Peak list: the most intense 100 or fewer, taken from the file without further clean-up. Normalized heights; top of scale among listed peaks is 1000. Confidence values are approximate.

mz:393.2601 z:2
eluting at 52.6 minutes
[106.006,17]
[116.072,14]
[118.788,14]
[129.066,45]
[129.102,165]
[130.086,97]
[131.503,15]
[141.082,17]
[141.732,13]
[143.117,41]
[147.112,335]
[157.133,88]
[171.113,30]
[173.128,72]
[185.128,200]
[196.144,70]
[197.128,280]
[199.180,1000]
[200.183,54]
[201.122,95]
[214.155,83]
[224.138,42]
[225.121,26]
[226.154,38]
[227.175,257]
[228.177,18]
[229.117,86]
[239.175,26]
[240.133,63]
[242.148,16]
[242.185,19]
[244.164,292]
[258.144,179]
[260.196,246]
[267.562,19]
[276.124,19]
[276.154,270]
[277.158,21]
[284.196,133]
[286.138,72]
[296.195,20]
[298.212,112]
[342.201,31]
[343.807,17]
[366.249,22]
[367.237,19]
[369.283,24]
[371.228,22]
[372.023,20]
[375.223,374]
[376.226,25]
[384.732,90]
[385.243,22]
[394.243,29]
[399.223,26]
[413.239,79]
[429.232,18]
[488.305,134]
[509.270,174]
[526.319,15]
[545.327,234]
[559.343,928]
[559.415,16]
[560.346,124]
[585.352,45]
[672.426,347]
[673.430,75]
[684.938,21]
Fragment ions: 129.102 y1-H2O, 130.086 y1-NH3, 147.112 y1, 157.133 internal LA-CO, 185.128 internal LA, 199.180 a2, 200.183 a2 isotope, 201.122 internal VE-CO, 227.175 b2, 228.177 b2 isotope, 229.117 internal VE, 258.144 y2-H2O, 276.154 y2, 277.158 y2 isotope, 284.196 internal AIV, 298.212 b3, 342.201 internal IVE, 375.223 y3, 376.226 y3 isotope, 413.239 internal AIVE, 488.305 y4, 559.343 y5, 560.346 y5 isotope, 672.426 y6, 673.430 y6 isotope
Peptide matches: {"LLAIVEK": 0.85, "LLALVEK": 0.10}
Mass alone cannot separate the I and L versions.
PTMs: none | Calculated mass: 784.5058 Da | Mass error: -0.2 ppm | Explained intensity: 68% | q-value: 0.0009 | Observed mass: 784.506 Da

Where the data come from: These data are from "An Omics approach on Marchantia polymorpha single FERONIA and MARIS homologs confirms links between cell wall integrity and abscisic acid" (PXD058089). Sample: Marchantia polymorpha. Conditions of this sample: run type: fraction series; material: thallus with rhizoids; pooled conditions: Tak-1, Tak-2, Mpfer-1, Mpmri-1; extract: strong cation exchange fractionation; fraction: SCX fraction 6. Peptides were produced with trypsin as the protease. Which instrument and fragmentation? Q Exactive Plus and HCD.